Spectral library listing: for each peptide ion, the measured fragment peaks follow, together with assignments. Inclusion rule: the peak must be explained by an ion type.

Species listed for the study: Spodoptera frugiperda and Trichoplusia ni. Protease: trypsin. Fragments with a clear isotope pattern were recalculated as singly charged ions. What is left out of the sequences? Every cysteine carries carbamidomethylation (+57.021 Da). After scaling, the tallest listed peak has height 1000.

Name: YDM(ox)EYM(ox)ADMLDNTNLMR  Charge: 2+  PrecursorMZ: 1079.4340
* 136.076 -> 571 imm. Y
* 158.092 -> 69 y1-NH3
* 175.119 -> 563 y1
* 216.099 -> 56 NT internal
* 219.080 -> 61 M(ox)A internal
* 249.090 -> 79 M(ox)E-CO internal
* 251.103 -> 64 a2
* 259.074 -> 118 M(ox)E-H2O internal
* 263.069 -> 255 DM(ox) internal
* 277.085 -> 381 M(ox)E internal
* 279.098 -> 263 b2
* 306.159 -> 266 y2
* 311.106 -> 95 YM(ox) internal
* 334.104 -> 59 M(ox)AD internal
* 362.134 -> 177 b3-CH4SO
* 392.111 -> 263 DM(ox)E internal
* 408.121 -> 64 b3-H2O
* 419.244 -> 125 y3
* 422.139 -> 207 M(ox)EY-H2O internal
* 426.132 -> 530 b3
* 440.149 -> 259 M(ox)EY internal
* 445.169 -> 47 DNTN internal
* 491.174 -> 163 b4-CH4SO
* 497.170 -> 58 YM(ox)AD internal
* 527.181 -> 107 a4
* 533.289 -> 199 y4
* 537.163 -> 121 b4-H2O
* 555.174 -> 356 b4
* 634.336 -> 205 y5
* 718.233 -> 49 b5
* 731.349 -> 87 y6-NH3
* 748.376 -> 1000 y6
* 801.271 -> 82 b6-CH4SO
* 863.404 -> 688 y7
* 976.488 -> 590 y8
* 1107.527 -> 893 y9
* 1205.535 -> 81 y10-NH3
* 1222.554 -> 729 y10
* 1275.589 -> 64 y11-H2O
* 1293.592 -> 914 y11
* 1376.628 -> 777 y12-CH4SO
* 1440.628 -> 203 y12
* 1539.692 -> 488 y13-CH4SO
Match probability: 99%